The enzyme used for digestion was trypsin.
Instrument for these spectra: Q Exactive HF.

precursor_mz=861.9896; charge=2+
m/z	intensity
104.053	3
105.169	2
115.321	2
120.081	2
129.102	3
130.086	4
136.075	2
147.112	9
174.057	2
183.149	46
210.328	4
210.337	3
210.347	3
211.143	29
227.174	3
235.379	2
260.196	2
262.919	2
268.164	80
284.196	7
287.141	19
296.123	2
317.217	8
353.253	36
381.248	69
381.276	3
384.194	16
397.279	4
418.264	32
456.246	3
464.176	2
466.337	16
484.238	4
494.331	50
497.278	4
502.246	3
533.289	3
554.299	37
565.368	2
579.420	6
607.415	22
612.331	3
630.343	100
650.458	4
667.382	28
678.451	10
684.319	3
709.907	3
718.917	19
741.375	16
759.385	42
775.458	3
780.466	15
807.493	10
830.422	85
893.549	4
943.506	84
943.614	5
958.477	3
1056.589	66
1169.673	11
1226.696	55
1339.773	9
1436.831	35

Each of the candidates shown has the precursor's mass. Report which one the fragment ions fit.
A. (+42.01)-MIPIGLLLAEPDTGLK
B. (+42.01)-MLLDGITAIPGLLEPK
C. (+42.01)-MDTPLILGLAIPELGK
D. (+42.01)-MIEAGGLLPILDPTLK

Which one? A, (+42.01)-MIPIGLLLAEPDTGLK. Ion matches (b and y): 24 for A, 6 for B, 4 for C and 7 for D.

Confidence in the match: almost certain
Labelled peaks: 104.053 (Imm-M) | 129.102 (y1-H2O) | 130.086 (y1-NH3) | 147.112 (y1) | 174.057 (b1) | 183.149 (internal-IP-CO) | 211.143 (internal-IP) | 227.174 (internal-LL) | 260.196 (y2) | 268.164 (internal-PIG) | 284.196 (internal-IGL) | 287.141 (b2) | 317.217 (y3) | 381.248 (internal-IPIG) | 384.194 (b3) | 397.279 (internal-IGLL) | 418.264 (y4) | 484.238 (internal-PDTGL) | 494.331 (internal-PIGLL) | 497.278 (b4) | 533.289 (y5) | 554.299 (b5) | 607.415 (internal-PIGLLL) | 612.331 (y6-H2O) | 630.343 (y6) | 667.382 (b6) | 709.907 (y14-H2O++) | 718.917 (y14++) | 741.375 (y7-H2O) | 759.385 (y7) | 775.458 (y15++) | 780.466 (b7) | 830.422 (y8) | 893.549 (b8) | 943.506 (y9) | 1056.589 (y10) | 1169.673 (y11) | 1226.696 (y12) | 1339.773 (y13) | 1436.831 (y14)